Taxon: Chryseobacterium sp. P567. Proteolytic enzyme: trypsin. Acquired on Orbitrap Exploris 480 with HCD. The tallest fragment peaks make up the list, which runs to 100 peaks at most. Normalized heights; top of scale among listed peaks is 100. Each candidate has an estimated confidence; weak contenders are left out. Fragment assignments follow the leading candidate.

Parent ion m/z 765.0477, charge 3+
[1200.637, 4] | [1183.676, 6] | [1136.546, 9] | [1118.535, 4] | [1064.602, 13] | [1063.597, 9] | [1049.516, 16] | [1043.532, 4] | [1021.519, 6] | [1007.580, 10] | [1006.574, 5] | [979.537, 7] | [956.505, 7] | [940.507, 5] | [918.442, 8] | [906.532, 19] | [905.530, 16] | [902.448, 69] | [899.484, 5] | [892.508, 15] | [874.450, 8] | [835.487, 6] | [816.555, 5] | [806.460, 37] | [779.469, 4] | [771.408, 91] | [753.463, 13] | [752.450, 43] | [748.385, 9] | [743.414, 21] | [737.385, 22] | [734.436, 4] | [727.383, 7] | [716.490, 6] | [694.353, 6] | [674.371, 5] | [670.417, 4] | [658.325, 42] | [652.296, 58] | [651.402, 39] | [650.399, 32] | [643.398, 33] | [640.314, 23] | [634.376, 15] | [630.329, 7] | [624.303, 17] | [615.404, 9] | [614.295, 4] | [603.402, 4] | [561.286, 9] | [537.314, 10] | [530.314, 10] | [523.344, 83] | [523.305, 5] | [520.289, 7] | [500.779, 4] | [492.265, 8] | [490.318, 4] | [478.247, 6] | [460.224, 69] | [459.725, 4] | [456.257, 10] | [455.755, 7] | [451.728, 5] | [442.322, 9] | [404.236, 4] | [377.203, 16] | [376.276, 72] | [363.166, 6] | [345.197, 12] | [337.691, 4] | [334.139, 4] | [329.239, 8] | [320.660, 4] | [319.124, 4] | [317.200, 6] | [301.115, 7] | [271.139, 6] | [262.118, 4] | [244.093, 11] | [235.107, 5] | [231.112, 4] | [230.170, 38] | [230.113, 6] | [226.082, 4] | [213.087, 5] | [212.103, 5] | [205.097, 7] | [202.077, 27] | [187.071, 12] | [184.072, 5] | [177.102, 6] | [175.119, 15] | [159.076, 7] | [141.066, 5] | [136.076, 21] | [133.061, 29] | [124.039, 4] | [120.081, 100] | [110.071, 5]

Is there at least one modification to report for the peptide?
Reportable modification: yes; a TMT 6/10/11-plex tag on the N-terminus, oxidation on M12 and a TMT 6/10/11-plex tag on K16.

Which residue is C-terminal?
The residue is lysine (K).

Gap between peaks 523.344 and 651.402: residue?
The gap comes to 128.058. The residue that fits is glutamine (Q), residue mass 128.059.

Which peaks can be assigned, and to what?
ion	m/z
y1 +K(tmt)	376.276
y2 +F	523.344
y3 +Q	651.402
y4 +T	752.450
y5 +M(ox)	899.484
y6 +G	956.505
y7 +S	1043.532
b1 +(tmt)-D	345.197
b2 +D	460.224
b4 +PT	658.325
b5 +L	771.408
b6 +M	902.448
b7 +F	1049.516
b8 +S	1136.546
y3-NH3	634.376
y4-H2O	734.436
y5-CH4SO	835.487
y6-CH4SO	892.508
y7-CH4SO	979.537
y9-NH3(2+)	614.295
b4-H2O	640.314
b8-H2O	1118.535
a1	317.200
a4	630.329
a5	743.414
a6	874.450
a7	1021.519
int. TQ-H2O	212.103
int. DP	213.087
int. TQ	230.113
int. FS	235.107
immonium F	120.081
intact tag	230.170

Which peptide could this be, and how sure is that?
(tmt)-DDPTLMFSNSGM(ox)TQFK(tmt), confident

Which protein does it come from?
Alanine--tRNA ligase (alaS, A0AAD0Z382, Chryseobacterium indologenes), residues 31 to 46; it is shared, with other genes numbering 1.